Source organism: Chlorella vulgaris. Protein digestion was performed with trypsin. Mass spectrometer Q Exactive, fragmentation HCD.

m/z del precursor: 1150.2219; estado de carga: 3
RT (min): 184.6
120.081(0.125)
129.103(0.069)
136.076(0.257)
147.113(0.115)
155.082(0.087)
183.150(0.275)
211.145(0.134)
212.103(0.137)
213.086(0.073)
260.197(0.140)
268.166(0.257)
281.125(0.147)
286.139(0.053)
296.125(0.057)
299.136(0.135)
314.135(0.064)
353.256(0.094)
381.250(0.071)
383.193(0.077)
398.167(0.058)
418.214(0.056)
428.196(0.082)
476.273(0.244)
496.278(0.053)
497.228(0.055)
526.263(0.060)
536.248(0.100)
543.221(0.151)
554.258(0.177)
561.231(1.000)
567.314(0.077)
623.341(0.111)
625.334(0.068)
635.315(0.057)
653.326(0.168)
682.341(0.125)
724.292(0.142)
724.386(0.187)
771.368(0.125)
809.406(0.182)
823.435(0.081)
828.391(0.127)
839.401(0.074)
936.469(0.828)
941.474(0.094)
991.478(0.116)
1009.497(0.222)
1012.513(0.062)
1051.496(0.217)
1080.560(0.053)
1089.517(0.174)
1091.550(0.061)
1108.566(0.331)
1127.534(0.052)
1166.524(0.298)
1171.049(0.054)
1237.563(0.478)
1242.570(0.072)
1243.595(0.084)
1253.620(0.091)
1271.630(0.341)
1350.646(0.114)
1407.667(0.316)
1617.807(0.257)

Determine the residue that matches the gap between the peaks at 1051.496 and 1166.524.
The observed gap, 115.028, agrees with the residue mass of aspartate (D), 115.027.

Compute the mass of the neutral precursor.
Computed: 3447.644 Da. Method: (m/z − 1.00728) × 3.

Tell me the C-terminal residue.
It is lysine (K).

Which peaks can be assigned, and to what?
147.113 -> y1 +K, 260.197 -> y2 +L, 476.273 -> y4 +SE, 623.341 -> y5 +F, 724.386 -> y6 +T, 936.469 -> y8 +PD, 1051.496 -> y9 +D, 1166.524 -> y10 +D, 1237.563 -> y11 +A, 1350.646 -> y12 +L, 1407.667 -> y13 +G, 1617.807 -> y15 +PL, 809.406 -> y15^2, 1089.517 -> y21^2, 1171.049 -> y22^2 +Y, 554.258 -> b7, 653.326 -> b8 +V, 823.435 -> b10 +GL, 1009.497 -> b12 +DA, 1108.566 -> b13 +V, 1271.630 -> b14 +Y, 129.103 -> y1-H2O, 536.248 -> b7-H2O, 635.315 -> b8-H2O, 991.478 -> b12-H2O, 1253.620 -> b14-H2O, 526.263 -> a7, 625.334 -> a8, 155.082 -> int. GP, 183.150 -> int. PL-CO, 211.145 -> int. PL, 212.103 -> int. GGP, 213.086 -> int. DP, 268.166 -> int. PLG, 286.139 -> int. GLD, 296.125 -> int. PDT-H2O, 299.136 -> int. PGGS, 314.135 -> int. PDT, 381.250 -> int. PLGL, 383.193 -> int. DPLG, 561.231 -> int. PGGSFD, 567.314 -> int. PLGLAD, 120.081 -> imm. F, 136.076 -> imm. Y

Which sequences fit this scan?
VN(deam)GGPAGVGLDAVYPGGSFDPLGLADDPDTFSELK (prob. 90%)

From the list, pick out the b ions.
b7, b8, b10, b12, b13 and b14.

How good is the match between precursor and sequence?
From the calculated m/z, 1150.2192, an error of +2.3 ppm follows.

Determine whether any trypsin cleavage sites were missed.
Zero missed sites.

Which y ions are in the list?
y1, y2, y4, y5, y6, y8, y9, y10, y11, y12, y13, y15, y21 and y22.